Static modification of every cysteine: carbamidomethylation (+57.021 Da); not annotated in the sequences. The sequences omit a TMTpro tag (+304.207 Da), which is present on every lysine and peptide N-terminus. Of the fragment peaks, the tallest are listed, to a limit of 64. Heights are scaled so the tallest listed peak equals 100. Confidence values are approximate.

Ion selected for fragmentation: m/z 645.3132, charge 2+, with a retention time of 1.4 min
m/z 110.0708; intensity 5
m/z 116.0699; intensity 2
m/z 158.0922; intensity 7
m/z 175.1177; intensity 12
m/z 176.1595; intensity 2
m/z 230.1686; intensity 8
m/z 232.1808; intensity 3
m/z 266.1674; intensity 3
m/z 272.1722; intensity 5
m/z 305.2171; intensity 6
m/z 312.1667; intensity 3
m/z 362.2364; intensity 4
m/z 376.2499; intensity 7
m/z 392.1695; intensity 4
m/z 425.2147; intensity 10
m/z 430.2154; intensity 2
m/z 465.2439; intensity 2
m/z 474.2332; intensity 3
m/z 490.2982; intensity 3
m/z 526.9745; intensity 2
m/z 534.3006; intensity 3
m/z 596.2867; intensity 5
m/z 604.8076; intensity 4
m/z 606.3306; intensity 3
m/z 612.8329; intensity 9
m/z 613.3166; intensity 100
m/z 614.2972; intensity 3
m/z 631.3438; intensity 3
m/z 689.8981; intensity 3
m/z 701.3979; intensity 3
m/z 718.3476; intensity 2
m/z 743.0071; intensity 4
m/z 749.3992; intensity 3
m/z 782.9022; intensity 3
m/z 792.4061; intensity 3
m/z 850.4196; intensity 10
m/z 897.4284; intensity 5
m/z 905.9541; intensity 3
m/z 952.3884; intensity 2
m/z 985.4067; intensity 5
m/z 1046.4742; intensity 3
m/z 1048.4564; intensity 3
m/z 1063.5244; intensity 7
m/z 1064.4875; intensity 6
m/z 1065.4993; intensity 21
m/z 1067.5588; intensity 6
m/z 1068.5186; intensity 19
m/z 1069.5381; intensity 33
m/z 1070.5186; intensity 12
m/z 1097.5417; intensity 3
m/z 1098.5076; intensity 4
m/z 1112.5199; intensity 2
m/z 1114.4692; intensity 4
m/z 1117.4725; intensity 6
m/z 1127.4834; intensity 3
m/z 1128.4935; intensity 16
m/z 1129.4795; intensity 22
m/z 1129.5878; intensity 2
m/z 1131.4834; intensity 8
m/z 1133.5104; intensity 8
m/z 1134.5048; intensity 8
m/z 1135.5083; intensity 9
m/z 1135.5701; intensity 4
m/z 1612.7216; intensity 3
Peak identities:
mz,ion
175.1177,y1
362.2364,b1
897.4284,b7
158.0922,y1-NH3
614.2972,y7-CH4SO
613.3166,p-CH4SO++
305.2171,whole tag
Potential peptides: {"GSYGNGGAM(ox)R": 0.70}
Neutral mass: 1288.612 Da

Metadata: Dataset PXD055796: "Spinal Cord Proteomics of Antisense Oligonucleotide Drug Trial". The sample under study is from Homo sapiens. Experimental condition: run type: fraction series; material: spinal cord tissue; extract: high-pH reversed-phase peptide fraction; fraction: 55. The peptides result from digestion with trypsin. Which instrument and fragmentation? Orbitrap Astral and HCD.